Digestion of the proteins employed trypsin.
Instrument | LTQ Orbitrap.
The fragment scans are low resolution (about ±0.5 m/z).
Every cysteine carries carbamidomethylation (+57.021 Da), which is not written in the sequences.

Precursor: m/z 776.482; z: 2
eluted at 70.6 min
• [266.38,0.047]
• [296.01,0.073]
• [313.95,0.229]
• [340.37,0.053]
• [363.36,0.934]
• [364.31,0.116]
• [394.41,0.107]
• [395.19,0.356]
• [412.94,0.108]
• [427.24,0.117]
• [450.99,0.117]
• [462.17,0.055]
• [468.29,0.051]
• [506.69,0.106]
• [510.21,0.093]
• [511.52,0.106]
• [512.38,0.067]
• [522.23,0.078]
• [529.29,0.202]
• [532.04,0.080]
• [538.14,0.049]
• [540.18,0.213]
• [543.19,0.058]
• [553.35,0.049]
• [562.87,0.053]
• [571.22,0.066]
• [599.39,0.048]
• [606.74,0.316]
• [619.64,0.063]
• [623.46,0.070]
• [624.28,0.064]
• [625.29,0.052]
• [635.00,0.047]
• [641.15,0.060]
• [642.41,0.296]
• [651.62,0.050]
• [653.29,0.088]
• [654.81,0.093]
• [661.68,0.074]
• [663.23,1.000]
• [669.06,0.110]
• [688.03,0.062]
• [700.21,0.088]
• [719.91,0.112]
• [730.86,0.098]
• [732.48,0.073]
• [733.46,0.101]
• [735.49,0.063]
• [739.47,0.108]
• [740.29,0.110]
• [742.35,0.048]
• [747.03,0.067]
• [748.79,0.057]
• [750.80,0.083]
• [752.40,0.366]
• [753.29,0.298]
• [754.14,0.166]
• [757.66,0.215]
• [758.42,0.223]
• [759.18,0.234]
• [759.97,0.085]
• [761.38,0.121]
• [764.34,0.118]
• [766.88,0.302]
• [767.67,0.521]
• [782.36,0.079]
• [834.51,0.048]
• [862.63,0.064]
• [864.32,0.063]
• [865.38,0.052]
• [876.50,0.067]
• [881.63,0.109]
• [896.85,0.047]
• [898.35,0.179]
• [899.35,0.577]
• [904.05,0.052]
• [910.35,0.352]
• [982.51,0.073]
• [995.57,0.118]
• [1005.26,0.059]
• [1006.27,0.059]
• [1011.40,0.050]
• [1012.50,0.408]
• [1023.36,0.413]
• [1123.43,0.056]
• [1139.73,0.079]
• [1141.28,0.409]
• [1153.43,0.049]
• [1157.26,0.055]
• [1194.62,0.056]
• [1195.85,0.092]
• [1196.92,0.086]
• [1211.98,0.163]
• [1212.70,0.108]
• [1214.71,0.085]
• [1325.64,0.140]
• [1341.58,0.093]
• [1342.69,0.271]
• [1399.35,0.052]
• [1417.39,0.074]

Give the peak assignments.
395.19 y4 | 506.69 y9^2 | 522.23 b5-18 | 529.29 y5 | 540.18 b5 | 571.22 y10^2 | 606.74 y11^2 | 642.41 y6 | 653.29 b6 | 663.23 y12^2 | 719.91 y13^2 | 764.34 b7-18 | 767.67 precursor-18^2 | 782.36 b7 | 899.35 y8 | 910.35 b8 | 995.57 a9 or y9-17 | 1012.50 y9 | 1023.36 b9 | 1123.43 y10-18 | 1139.73 b10-18 | 1141.28 y10 | 1194.62 y11-18 | 1212.70 y11 | 1214.71 b11 | 1325.64 y12 | 1342.69 b12

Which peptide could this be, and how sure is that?
ILLAELEQLK[Label:13C(6)]GQGK[Label:13C(6)]
Confidence in the match: confident, 99%

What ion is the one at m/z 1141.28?
m/z 1141.28 = y10; the last 10 residues (ELEQLKGQGK), charge 1+.